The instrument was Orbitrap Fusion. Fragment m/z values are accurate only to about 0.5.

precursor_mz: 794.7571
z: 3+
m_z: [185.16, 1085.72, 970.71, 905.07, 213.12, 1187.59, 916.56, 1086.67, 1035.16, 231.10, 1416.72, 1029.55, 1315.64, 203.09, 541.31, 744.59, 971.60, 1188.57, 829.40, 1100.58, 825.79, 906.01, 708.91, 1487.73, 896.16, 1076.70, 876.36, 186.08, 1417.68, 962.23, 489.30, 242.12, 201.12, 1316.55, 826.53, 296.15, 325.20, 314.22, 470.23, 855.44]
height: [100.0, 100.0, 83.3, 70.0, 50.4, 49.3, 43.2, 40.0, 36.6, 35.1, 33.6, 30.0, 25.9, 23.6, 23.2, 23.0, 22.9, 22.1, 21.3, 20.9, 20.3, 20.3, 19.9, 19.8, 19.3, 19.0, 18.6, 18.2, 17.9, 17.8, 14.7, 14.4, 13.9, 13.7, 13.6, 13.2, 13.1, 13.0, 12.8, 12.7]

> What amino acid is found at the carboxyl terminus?
Lysine [K].

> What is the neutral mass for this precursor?
With 1.00728 as the proton mass, (m/z − 1.00728) × 3 = 2381.249 Da.

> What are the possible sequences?
LVTEMGTYATQSALSSSR[Label:13C(6)15N(4)]PTK[Label:13C(6)15N(2)]K[Label:13C(6)15N(2)]
Probability: 99%

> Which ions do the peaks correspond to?
185.16 is a2 | 1085.72 is y20^2 | 970.71 is y18^2 | 905.07 is y17^2 | 213.12 is b2 | 1187.59 is y11 | 916.56 is y8 | 1035.16 is y19^2 | 1416.72 is y13 | 1029.55 is y9 | 1315.64 is y12 | 744.59 is y14^2 | 1188.57 is y11 iso1 | 829.40 is y7 | 1100.58 is y10 | 825.79 is y15^2 | 708.91 is y13^2 | 1487.73 is y14 | 896.16 is y17-H2O^2 | 1076.70 is y20-H2O^2 | 876.36 is y16^2 | 1417.68 is y13 iso1 | 489.30 is y4 | 1316.55 is y12 iso1 | 296.15 is b3-H2O | 314.22 is b3 | 855.44 is b17-H2O^2

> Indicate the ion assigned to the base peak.
Peak m/z 185.16 -> a2: the first 2 residues (LV), charge 1+, minus CO.